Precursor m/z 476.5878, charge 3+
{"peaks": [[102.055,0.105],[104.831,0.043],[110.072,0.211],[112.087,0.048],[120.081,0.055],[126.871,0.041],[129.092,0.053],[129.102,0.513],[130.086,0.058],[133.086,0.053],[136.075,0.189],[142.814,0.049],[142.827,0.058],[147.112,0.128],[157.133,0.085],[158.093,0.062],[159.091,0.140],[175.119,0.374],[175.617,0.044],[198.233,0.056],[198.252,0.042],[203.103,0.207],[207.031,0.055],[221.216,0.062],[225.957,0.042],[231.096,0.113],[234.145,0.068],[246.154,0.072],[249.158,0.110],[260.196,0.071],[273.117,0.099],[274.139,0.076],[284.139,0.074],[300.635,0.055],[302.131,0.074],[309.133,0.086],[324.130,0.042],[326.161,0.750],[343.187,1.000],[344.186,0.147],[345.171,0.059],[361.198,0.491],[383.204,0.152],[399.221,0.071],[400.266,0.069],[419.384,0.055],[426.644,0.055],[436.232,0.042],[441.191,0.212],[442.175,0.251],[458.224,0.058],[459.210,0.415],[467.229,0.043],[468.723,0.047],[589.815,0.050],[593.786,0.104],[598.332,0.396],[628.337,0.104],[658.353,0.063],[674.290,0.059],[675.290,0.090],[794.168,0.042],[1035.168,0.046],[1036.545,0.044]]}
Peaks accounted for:
  147.112 y1
  400.266 y3
  658.353 y5
  593.786 y10^2
  129.102 y1-H2O
  130.086 y1-NH3
  102.055 immonium E
  112.087 immonium R-NH3
Best hit: LKAEQEAEEPRK
Probability: 75%
Competing matches: anything else, 25%
Measured neutral mass: 1426.742 Da

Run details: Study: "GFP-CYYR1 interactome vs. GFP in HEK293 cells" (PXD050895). The material is from Homo sapiens. Experimental condition: strain: HEK293; material: cell lysate; extract: GFP-Trap affinity pull-down. The peptides come from proteins digested with trypsin. The spectra come from Q Exactive HF-X, and fragmentation was by HCD.